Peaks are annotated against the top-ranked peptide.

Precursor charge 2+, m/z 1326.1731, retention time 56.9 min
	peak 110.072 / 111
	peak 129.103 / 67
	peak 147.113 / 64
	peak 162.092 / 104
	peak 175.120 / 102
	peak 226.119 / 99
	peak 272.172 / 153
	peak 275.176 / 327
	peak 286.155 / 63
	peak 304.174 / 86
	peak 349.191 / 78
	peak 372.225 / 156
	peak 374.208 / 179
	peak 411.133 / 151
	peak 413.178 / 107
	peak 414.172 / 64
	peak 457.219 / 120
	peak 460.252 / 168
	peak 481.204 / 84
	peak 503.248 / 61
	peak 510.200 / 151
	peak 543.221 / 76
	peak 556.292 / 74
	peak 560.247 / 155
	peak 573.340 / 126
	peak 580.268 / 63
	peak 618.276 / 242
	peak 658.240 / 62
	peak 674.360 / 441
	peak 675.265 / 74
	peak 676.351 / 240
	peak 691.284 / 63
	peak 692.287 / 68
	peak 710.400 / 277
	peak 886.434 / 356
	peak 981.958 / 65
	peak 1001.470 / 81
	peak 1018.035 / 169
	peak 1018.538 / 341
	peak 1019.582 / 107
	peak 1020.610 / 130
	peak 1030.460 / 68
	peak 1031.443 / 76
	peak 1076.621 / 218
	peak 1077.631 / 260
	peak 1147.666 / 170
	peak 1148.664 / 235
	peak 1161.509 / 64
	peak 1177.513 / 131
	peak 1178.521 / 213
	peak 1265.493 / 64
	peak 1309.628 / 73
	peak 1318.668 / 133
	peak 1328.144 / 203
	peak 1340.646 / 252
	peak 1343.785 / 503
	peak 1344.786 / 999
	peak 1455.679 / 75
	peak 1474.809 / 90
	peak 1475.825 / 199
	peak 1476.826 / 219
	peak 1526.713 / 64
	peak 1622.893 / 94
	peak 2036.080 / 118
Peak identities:
  175.120 y1+ +R
  272.172 y2+ +P
  460.252 y4+ +ST
  573.340 y5+ +L
  710.400 y6+ +H
  1019.582 y9+ +PLV
  1076.621 y10+ +G
  1147.666 y11+ +A
  1343.785 y13+ +PV
  1474.809 y14+ +M
  374.208 b3+ +(+26)-IYA
  503.248 b4+ +E
  618.276 b5+ +D
  1030.460 b9+
  1177.513 b10+ +F
  275.176 a2+
  226.119 int AGP
  413.178 int PSNN
  560.247 int PSNNF
  691.284 int PSNNFM
  110.072 imm(H)
  1077.631 y10+ iso1
  1148.664 y11+ iso1
Candidates:
1. (+26)-IYAEDPSNNFMPVAGPLVHLSTPR | 0.90
Modifications: an acetaldehyde adduct on the N-terminus; Monoisotopic mass: 2650.3214 Da; Mass error: +3.9 ppm; Share of listed intensity explained: 39%; Backbone bonds with an ion: 14 of 23; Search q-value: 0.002; From protein: Methylcrotonoyl-CoA carboxylase subunit alpha, mitochondrial (MCCC1, Q96RQ3); Residues: 386-409; Organism: Homo sapiens; Observed mass: 2650.332 Da

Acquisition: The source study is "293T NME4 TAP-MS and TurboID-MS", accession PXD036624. The sample was prepared from Homo sapiens. Sample conditions: strain: HEK293T; material: cells; treatment: bait: NME4. Cleavage enzyme: trypsin. Instrument used: Q Exactive HF. Fragmentation used: HCD.